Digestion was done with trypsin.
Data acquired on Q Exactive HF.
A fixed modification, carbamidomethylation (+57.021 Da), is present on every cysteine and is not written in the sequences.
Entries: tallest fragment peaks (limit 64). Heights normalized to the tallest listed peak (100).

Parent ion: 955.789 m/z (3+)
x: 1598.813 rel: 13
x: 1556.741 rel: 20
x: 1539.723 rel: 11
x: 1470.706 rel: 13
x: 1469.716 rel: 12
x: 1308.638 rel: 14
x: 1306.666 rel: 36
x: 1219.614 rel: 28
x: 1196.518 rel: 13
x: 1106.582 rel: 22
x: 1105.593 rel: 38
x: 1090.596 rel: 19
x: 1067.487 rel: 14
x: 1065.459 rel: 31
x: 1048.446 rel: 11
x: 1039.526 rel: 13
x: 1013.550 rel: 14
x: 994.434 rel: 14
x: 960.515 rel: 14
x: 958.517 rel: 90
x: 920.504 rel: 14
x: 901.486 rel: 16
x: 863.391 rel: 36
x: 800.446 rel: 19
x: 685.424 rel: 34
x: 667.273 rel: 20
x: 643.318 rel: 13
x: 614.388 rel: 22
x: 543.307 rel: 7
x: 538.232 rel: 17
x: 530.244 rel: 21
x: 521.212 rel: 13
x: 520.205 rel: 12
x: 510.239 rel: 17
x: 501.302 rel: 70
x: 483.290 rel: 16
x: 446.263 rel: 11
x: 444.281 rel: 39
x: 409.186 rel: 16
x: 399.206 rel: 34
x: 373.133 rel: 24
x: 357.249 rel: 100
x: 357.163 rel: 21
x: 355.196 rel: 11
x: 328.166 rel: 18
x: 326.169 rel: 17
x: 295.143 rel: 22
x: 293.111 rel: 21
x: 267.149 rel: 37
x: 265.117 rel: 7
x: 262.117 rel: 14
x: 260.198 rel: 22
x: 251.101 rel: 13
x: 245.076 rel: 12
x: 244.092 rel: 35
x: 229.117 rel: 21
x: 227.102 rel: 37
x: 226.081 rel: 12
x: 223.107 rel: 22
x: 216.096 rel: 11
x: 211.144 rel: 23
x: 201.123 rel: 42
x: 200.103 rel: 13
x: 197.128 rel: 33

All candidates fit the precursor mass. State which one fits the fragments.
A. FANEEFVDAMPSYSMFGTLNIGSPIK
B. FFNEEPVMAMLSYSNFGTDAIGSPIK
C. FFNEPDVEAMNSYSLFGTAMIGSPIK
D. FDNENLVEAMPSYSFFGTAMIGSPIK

B; FFNEEPVMAMLSYSNFGTDAIGSPIK. The b and y ions that match come to 5 for A, 22 for B, 8 for C and 5 for D.

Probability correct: 99%
Matched peaks: y2 (260.198), y3 (357.249), y4 (444.281), y5 (501.302), y6 (614.388), y7 (685.424), y8 (800.446), y9 (901.486), y10 (958.517), y11 (1105.593), y12 (1219.614), y13 (1306.666), y14 (1469.716), y15 (1556.741), b2 (295.143), b3 (409.186), b4 (538.232), b5 (667.273), b7 (863.391), b8 (994.434), b9 (1065.459), b10 (1196.518), y5-H2O (483.290), y15-NH3 (1539.723), b4-NH3 (521.212), b9-NH3 (1048.446), a2 (267.149), int. PV (197.128), int. LS (201.123), int. PI (211.144), int. NE-CO (216.096), int. SY-CO (223.107), int. NE-H2O (226.081), int. EP (227.102), int. NE (244.092), int. SY (251.101), int. FN (262.117), int. EPV (326.169), int. PVM (328.166), int. IGSP (355.196), int. NEE (373.133), int. PVMA (399.206), int. FNEE (520.205), int. PVMAM (530.244)